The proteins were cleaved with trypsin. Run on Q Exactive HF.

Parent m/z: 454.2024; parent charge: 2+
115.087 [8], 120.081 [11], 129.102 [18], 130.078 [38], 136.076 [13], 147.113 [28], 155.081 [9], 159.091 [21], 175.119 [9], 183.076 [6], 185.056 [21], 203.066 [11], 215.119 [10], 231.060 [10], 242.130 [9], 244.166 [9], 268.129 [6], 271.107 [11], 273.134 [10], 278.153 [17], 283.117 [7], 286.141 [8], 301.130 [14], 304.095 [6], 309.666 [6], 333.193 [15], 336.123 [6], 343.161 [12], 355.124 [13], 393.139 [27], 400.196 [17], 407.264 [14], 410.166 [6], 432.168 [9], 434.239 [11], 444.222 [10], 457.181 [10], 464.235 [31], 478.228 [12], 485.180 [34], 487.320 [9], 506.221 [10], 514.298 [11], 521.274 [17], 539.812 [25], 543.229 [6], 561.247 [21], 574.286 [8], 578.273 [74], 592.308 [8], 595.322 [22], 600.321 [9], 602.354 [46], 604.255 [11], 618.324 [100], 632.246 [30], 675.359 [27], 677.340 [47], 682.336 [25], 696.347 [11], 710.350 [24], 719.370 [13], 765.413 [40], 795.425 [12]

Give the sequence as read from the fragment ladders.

The neutral mass is 906.390 Da for the 2+ precursor at m/z 454.2024.

The y ions, taken from the C-terminus, build up from water plus a proton (19.018):
y1 147.113: +128.095 = K
y2 278.153: +131.040 = M
y3 464.235: +186.082 = W
y4 578.273: +114.038 = N
y5 677.340: +99.067 = V
Subtracting the last y ion from MH+: 230.06 = perhaps D + D

These steps get as far as <230.06>VNWMK, leaving the gaps open.

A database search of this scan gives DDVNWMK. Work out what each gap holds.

DD accounts for the 230.06 gap (calc. 230.054).
The peptide's calculated mass is 906.391 Da.

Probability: 0.98
Fragment matches: 147.113: y_1+; 278.153: y_2+; 464.235: y_3+; 578.273: y_4+; 677.340: y_5+; 231.060: b_2+; 129.102: y_1-H2O+; 561.247: y_4-NH3+; 203.066: a_2+; 400.196: internal VNW; 432.168: internal NWM; 159.091: immonium W